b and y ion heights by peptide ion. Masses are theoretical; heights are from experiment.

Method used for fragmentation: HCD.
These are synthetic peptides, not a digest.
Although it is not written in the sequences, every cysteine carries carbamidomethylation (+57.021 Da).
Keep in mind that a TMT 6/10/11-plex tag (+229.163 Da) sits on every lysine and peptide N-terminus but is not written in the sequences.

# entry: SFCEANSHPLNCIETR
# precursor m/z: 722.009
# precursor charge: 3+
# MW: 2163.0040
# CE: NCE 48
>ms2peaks
[753.3439]=10000 <b4>
[276.1666]=8701 <y2>
[317.2022]=6499 <b1>
[464.2707]=6401 <b2>
[624.3013]=6201 <b3>
[175.1190]=6099 <y1>
[824.3810]=4199 <b5>
[938.4240]=3101 <b6>
[1002.5037]=3101 <y8>
[792.3669]=2100 <y6>
[905.4509]=1300 <y7>
[405.2092]=1000 <y3>
[678.3239]=1000 <y5>
[518.2933]=900 <y4>
[1025.4559]=800 <b7>
//

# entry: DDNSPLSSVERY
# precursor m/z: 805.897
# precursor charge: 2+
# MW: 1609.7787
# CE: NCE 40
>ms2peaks
[460.2241]=10000 <b2>
[661.2991]=9502 <b4>
[345.1971]=5801 <b1>
[338.1823]=4900 <y2>
[574.2670]=4399 <b3>
[1151.5691]=2900 <y10>
[950.4942]=1899 <y8>
[871.4359]=1700 <b6>
[370.6823]=1400 <y6(2+)>
[1266.5961]=1400 <y11>
[740.3574]=1300 <y6>
[958.4679]=1200 <b7>
[715.3597]=1000 <b11(2+)>
[1045.4999]=1000 <b8>
[1037.5262]=900 <y9>
[182.0812]=800 <y1>
[467.2249]=800 <y3>
[653.3253]=700 <y5>
[566.2933]=600 <y4>
[758.3518]=600 <b5>
[1273.6110]=600 <b10>
[853.4414]=400 <y7>
[1144.5684]=400 <b9>
[427.2243]=200 <y7(2+)>
[576.2882]=200 <y10(2+)>
//

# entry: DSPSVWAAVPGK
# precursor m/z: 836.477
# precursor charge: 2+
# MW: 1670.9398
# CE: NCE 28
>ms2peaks
[530.3500]=10000 <y3>
[1142.6044]=3899 <b9>
[1043.5359]=2100 <b8>
[345.1971]=1700 <b1>
[715.3824]=1600 <b5>
[432.2292]=1400 <b2>
[957.5719]=1200 <y7>
[629.4184]=1100 <y4>
[771.4926]=1100 <y6>
[972.4988]=1100 <b7>
[901.4617]=1000 <b6>
[700.4555]=900 <y5>
[376.2757]=500 <y1>
[616.3140]=500 <b4>
[1240.7251]=500 <y10>
[1327.7572]=300 <y11>
//

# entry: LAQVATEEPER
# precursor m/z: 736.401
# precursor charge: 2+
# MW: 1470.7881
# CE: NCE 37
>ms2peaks
[401.2143]=10000 <y3>
[542.3500]=7002 <b3>
[175.1190]=6699 <y1>
[1129.5483]=6201 <y10>
[343.2543]=6001 <b1>
[641.4184]=4500 <b4>
[414.2914]=4299 <b2>
[1071.5884]=4099 <b8>
[530.2569]=3999 <y4>
[712.4555]=3501 <b5>
[942.5458]=3401 <b7>
[831.3843]=2800 <y7>
[930.4527]=2300 <y8>
[813.5032]=2200 <b6>
[1058.5112]=2000 <y9>
[760.3472]=1200 <y6>
[1297.6837]=1200 <b10>
[659.2995]=600 <y5>
[304.1616]=200 <y2>
[1168.6411]=100 <b9>
//

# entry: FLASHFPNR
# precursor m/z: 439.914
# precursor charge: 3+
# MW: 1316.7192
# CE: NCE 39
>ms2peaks
[386.2146]=10000 <y3>
[648.3918]=6699 <b4>
[561.3598]=5898 <b3>
[533.2831]=5298 <y4>
[175.1190]=4600 <y1>
[490.3227]=4600 <b2>
[377.2386]=3799 <b1>
[289.1619]=600 <y2>
[335.6746]=600 <y5(2+)>
[393.2290]=600 <b5(2+)>
[670.3420]=600 <y5>
[757.3740]=300 <y6>
[785.4507]=200 <b5>
[828.4111]=200 <y7>
[193.6110]=100 <y3(2+)>
[379.1906]=100 <y6(2+)>
//

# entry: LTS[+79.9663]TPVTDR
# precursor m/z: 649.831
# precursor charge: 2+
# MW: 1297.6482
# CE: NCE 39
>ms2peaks
[175.1190]=10000 <y1>
[343.2543]=3301 <b1>
[587.3148]=2000 <y5>
[444.3019]=1200 <b2>
[688.3624]=800 <y6>
[290.1459]=600 <y2>
[391.1936]=600 <y3>
[490.2620]=100 <y4>
//